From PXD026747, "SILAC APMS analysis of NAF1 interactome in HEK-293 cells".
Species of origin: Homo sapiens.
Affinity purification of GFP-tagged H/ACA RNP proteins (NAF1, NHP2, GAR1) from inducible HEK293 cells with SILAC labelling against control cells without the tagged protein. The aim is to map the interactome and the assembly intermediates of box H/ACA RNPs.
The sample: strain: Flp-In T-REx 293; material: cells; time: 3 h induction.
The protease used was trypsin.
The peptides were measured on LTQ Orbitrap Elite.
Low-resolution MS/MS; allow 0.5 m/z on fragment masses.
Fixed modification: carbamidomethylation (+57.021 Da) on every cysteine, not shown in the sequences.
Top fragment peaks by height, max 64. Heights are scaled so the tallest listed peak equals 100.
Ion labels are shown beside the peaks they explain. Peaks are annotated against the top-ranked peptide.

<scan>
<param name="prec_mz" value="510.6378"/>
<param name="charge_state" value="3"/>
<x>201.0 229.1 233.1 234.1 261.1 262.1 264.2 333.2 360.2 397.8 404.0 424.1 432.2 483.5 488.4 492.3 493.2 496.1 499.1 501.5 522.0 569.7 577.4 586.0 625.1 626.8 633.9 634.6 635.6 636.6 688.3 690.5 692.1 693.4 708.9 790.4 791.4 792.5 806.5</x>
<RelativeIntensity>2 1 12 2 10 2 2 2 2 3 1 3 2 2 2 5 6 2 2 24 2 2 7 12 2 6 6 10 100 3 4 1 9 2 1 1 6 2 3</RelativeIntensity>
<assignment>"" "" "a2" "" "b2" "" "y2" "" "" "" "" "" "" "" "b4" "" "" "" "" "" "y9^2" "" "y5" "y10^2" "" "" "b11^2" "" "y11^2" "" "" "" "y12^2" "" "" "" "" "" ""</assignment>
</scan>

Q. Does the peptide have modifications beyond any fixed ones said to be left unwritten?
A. Yes. Modification(s): a SILAC label on K13.

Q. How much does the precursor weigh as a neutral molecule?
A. 1528.892 Da, i.e. (m/z − 1.00728) × 3.

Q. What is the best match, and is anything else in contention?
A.
  FLVQNIHTLAELK[+4.0251] - 99%

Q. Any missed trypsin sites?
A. No site was missed.

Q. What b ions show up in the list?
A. b2, b4 and b11.